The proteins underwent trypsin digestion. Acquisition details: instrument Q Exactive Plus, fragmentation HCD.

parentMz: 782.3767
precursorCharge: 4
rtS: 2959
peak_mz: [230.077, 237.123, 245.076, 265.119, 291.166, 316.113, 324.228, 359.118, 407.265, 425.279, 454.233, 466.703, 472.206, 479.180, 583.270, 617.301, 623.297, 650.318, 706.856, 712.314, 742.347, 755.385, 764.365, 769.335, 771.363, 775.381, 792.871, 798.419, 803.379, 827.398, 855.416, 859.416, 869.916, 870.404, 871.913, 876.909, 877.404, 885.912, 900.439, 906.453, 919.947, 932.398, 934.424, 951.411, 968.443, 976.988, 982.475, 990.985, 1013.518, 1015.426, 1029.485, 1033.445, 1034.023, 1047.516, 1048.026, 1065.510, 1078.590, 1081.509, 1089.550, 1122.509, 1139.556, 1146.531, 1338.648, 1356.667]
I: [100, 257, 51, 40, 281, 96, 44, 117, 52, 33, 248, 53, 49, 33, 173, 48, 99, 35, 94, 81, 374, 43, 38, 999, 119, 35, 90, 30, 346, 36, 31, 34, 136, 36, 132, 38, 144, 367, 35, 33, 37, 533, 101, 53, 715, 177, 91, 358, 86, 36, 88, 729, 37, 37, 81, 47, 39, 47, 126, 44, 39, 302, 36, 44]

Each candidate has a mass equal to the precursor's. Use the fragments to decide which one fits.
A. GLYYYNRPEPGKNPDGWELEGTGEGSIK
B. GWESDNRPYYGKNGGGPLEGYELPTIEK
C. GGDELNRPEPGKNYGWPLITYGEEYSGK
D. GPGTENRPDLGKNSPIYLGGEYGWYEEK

Candidate C.

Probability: 0.99
Annotated peaks: 230.077 is b3, 237.123 is internal TY-CO, 245.076 is internal DE, 265.119 is internal TY, 291.166 is y3, 316.113 is internal GEE, 324.228 is internal PLI, 359.118 is b4, 425.279 is internal PLIT, 454.233 is y4, 466.703 is y8^2+, 472.206 is b5, 479.180 is internal YGEE, 583.270 is y5, 617.301 is b12-NH3^2+, 623.297 is b17^3+, 712.314 is y6, 742.347 is b7, 764.365 is b14^2+, 769.335 is y7, 792.871 is b15^2+, 876.909 is b16-H2O^2+, 877.404 is b16-NH3^2+, 885.912 is b16^2+, 932.398 is y8, 951.411 is b9-NH3, 968.443 is b9, 982.475 is b18-NH3^2+, 990.985 is b18^2+, 1015.426 is y9-H2O, 1033.445 is y9, 1047.516 is b19^2+, 1048.026 is b19^2+ iso1, 1122.509 is b11, 1146.531 is y10, 1338.648 is y12-H2O, 1356.667 is y12